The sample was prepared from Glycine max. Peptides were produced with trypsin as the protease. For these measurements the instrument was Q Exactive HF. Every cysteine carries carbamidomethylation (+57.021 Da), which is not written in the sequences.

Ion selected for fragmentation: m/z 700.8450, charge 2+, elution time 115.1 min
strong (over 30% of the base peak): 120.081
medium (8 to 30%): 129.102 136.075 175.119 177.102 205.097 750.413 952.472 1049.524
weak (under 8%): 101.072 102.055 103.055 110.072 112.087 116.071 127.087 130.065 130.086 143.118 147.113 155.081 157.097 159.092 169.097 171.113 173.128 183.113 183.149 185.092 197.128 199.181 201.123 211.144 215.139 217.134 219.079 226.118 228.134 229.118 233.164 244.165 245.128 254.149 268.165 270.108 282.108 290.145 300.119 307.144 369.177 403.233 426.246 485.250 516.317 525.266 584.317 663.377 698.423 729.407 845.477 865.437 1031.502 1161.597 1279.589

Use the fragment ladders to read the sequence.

For the precursor at m/z 700.8450 in charge state 2+, the neutral mass is 1399.675 Da.

The y ladder begins at 19.018 (water plus a proton) and is read from the C-terminus:
y1 175.119: +156.101 = R
y2 290.145: +115.026 = D
y3 403.233: +113.088 = L/I
y4 516.317: +113.084 = L/I
y5 663.377: +147.060 = F
y6 750.413: +87.036 = S
y7 865.437: +115.024 = D
y8 952.472: +87.035 = S
y9 1049.524: +97.052 = P
Remaining mass between the last y ion and MH+: 351.16 = an open gap

The steps fix [gap 351.16]PSDSFLLDR, where a mass stands for residues that they leave open. Each L may be isoleucine.

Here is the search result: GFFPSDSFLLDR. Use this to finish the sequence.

351.16 = GFF (calculated 351.158)
The peptide's calculated mass is 1399.677 Da.

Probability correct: 99%
Interpreted peaks:
ion	m/z
y1	175.119
y2	290.145
y3	403.233
y4	516.317
y5	663.377
y6	750.413
y7	865.437
y8	952.472
y9	1049.524
y9++	525.266
b2	205.097
a2	177.102
int(PS-CO)	157.097
int(PS)	185.092
int(LD-CO)	201.123
int(FP-CO)	217.134
int(LD)	229.118
int(FP)	245.128
int(PSD-H2O)	282.108
int(PSD)	300.119
Imm-R-NH3	112.087
Imm-F	120.081